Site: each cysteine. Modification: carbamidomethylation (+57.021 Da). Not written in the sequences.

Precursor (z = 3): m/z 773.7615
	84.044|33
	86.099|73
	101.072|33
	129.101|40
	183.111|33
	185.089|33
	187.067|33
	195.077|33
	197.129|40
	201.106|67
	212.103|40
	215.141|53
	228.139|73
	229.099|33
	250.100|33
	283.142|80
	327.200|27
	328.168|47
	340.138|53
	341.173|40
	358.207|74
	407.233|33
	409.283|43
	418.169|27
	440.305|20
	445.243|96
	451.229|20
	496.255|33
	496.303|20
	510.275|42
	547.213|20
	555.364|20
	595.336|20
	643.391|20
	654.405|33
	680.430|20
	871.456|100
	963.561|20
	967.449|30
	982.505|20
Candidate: LTLVQVVDAPGQVQPMVVSPNK (high, 90%)
PTMs: none; Formula: C103H175N27O31S; Bonds covered: 7 of 21; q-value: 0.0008; Measured neutral mass: 2318.263 Da
Identified fragments:
- 871.456: y8
- 445.243: y4
- 283.142: PGQ internal
- 358.207: y3
- 86.099: imm(L/I)
- 215.141: b2
- 328.168: PMV internal
- 409.283: b4-H2O
- 510.275: PGQVQ internal
- 197.129: b2-H2O
- 129.101: y1-H2O
- 341.173: y3-NH3
- 101.072: imm(Q)
- 84.044: imm(Q-NH3)
- 654.405: b6
- 327.200: VQV internal
- 555.364: b5
- 643.391: y6
- 982.505: y9-NH3

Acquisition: Phosphoproteomic-style LC-MS/MS runs of what is probably Klebsiella pneumoniae, with peptides enriched by hydroxy acid-modified metal oxide chromatography (HAMMOC). Runs include enriched samples, a precipitate fraction and a magA-labelled sample set, each in duplicate. Proteins were subjected to digestion with trypsin.